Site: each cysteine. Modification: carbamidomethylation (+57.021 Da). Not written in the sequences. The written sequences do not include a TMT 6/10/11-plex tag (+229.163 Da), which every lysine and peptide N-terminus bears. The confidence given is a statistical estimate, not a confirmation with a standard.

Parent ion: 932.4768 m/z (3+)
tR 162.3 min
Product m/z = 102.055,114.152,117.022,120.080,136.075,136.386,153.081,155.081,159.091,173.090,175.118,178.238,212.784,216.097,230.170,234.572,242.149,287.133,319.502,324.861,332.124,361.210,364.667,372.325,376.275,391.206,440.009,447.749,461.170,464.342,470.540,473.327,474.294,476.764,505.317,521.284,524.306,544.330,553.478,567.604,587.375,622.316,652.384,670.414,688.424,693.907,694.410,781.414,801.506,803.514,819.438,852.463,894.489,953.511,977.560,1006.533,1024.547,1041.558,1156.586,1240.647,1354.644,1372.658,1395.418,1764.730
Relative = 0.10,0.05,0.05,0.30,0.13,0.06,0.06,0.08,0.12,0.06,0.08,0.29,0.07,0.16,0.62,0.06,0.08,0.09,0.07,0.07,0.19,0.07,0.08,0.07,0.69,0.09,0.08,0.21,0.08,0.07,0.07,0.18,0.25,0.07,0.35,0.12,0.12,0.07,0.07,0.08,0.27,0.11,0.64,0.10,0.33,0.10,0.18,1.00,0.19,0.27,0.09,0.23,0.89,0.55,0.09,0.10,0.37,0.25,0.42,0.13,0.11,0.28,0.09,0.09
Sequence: FFQELFDSELASQATAEFEK
Probability correct: 0.99
Not ruled out: none
Mass error: -0.8 ppm | Intensity explained: 59% | Backbone bonds with an ion: 12 of 19 | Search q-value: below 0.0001 | Protein: Peroxisomal biogenesis factor 19 (PEX19, A0ABI7WXI1) | Position in protein: 169-188 | Organism: Felis catus
Marked peaks: Imm-E = 102.055 | Imm-F = 120.080 | internal AT-H2O = 155.081 | internal AT = 173.090 | internal SQ = 216.097 | cleaved tag = 230.170 | internal ASQ = 287.133 | y1 = 376.275 | y2 = 505.317 | b2 = 524.306 | y3 = 652.384 | b4 = 781.414 | y5 = 852.463 | b5 = 894.489 | y6 = 953.511 | y7-H2O = 1006.533 | y7 = 1024.547 | b6 = 1041.558 | b7 = 1156.586 | b9-H2O = 1354.644 | b9 = 1372.658

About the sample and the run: Source organism: Felis catus. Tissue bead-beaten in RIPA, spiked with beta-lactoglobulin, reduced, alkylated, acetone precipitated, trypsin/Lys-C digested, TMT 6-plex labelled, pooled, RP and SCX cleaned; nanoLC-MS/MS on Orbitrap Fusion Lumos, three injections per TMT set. Recorded for this sample: material: kidney cortex. enzyme=trypsin. Spectra from Orbitrap Fusion Lumos.